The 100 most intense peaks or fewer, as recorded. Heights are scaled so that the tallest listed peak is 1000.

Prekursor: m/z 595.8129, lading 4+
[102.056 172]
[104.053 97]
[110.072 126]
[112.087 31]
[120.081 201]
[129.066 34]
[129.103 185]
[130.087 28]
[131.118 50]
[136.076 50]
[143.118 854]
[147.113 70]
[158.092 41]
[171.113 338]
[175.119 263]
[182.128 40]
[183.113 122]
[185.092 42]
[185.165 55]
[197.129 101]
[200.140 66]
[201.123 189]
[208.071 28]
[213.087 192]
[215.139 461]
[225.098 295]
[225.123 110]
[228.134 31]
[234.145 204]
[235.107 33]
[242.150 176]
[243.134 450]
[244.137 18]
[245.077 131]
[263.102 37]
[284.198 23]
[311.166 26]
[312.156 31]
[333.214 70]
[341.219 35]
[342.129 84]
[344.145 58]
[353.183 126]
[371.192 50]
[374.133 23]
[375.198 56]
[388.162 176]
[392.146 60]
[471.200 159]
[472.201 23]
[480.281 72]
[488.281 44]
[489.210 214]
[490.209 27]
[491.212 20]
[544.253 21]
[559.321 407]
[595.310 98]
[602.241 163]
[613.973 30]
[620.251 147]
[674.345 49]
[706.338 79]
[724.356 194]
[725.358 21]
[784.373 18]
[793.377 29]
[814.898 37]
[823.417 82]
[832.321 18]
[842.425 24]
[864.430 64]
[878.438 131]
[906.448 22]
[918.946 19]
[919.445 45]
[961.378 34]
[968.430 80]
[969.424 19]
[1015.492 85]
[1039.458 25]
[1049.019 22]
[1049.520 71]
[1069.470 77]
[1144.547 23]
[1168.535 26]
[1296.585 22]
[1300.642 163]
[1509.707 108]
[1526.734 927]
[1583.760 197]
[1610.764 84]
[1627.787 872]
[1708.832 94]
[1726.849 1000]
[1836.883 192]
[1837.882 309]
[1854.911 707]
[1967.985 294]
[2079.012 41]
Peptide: AVIEIQVTPEREHGFDALAER (0.99)
Mods: none
Molecular formula: C104H166N30O34
Calculated mass: 2379.2183 Da
Precursor neutral mass: 2379.222 Da
Fragment ions:
m/z 175.12: y1
m/z 375.20: y3
m/z 488.28: y4
m/z 559.32: y5
m/z 674.35: y6
m/z 878.44: y8
m/z 1015.49: y9
m/z 1144.55: y10
m/z 1300.64: y11
m/z 1526.73: y13
m/z 1627.79: y14
m/z 1726.85: y15
m/z 1854.91: y16
m/z 1967.99: y17
m/z 1049.02: y18++
m/z 171.11: b2
m/z 284.20: b3
m/z 158.09: y1-NH3
m/z 706.34: y12-H2O++
m/z 1509.71: y13-NH3
m/z 1610.76: y14-NH3
m/z 1708.83: y15-H2O
m/z 1836.88: y16-H2O
m/z 1837.88: y16-NH3
m/z 918.95: y16-H2O++
m/z 919.45: y16-NH3++
m/z 2079.01: y18-H2O
m/z 143.12: a2
m/z 183.11: int. VT-H2O
m/z 200.14: int. QV-CO
m/z 201.12: int. VT
m/z 215.14: int. IE-CO
m/z 225.12: int. IE-H2O
m/z 228.13: int. QV
m/z 235.11: int. FD-CO
m/z 242.15: int. IQ
m/z 243.13: int. IE
m/z 263.10: int. FD
m/z 341.22: int. IQV
m/z 353.18: int. EIQ-H2O
m/z 371.19: int. EIQ
m/z 471.20: int. EHGF
m/z 102.06: immonium E
m/z 110.07: immonium H
m/z 112.09: immonium R-NH3
m/z 120.08: immonium F
m/z 244.14: int. IE iso1
m/z 472.20: int. EHGF iso1
Probably mixed in: SHYTMPDEVEDFVSK (3+), giving y1 147.11, b2 225.10, y2 234.15, y3 333.21, b3 388.16, y4 480.28, b4 489.21, y5 595.31, b5 620.25, y6 724.36, y7 823.42, b8 961.38

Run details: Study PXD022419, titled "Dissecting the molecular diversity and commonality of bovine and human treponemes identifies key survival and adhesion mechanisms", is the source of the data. Sample conditions: material: cell pellet. Proteolysis: trypsin. Recorded on Q Exactive.